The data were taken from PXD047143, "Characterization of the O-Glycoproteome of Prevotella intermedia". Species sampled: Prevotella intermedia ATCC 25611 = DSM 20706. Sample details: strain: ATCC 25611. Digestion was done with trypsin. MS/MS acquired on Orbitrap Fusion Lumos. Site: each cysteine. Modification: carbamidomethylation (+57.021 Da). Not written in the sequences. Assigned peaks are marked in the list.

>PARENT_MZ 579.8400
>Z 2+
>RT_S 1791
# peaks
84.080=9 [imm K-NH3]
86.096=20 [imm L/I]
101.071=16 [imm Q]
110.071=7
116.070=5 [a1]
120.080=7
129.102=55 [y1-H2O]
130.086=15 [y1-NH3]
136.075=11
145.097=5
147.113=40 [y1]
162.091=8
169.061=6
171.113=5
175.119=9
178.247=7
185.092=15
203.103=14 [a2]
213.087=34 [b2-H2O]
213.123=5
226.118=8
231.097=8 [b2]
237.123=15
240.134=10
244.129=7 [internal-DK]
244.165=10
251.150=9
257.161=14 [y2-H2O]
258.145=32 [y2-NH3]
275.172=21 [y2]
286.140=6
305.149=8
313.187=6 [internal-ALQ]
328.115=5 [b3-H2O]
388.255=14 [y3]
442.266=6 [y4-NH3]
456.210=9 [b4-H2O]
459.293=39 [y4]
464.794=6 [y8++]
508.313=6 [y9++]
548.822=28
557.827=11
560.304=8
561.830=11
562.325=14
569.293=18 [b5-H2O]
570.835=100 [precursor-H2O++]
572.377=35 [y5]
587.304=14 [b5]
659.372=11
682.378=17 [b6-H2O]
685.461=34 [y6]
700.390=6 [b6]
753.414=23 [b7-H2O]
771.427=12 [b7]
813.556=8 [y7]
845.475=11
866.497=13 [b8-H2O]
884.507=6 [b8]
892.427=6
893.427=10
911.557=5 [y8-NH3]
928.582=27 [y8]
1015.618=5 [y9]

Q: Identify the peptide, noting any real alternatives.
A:
1. [+42.0106]-TSDKLIALQK: 0.85
2. other: 0.15

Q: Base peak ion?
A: Peak at m/z 570.835, assigned precursor-H2O++: the whole peptide after loss of water.

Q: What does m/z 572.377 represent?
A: For m/z 572.377, the assignment is y5: the last 5 residues (IALQK), charge 1+.

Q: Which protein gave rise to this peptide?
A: DUF349 domain-containing protein (CTM59_04055, A0A2M8TMY3), residues 414 to 423; number of other genes with the same peptide: 13.

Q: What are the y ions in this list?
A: y1, y2, y3, y4, y5, y6, y7, y8 and y9.